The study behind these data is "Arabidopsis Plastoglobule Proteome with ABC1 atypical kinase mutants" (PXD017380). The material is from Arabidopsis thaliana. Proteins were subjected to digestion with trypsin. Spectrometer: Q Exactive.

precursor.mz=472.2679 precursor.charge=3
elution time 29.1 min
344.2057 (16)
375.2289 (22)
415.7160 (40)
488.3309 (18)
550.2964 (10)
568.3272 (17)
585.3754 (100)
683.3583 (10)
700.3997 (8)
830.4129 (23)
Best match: RPAKDFDPLSLR 0.90
Modifications: none; Calculated monoisotopic mass: 1413.7728 Da; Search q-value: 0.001; Neutral mass: 1413.782 Da
Matched peaks: y3 375.23; b7(2+) 415.72; b5 568.33; y5 585.38; y6 700.40; b7 830.41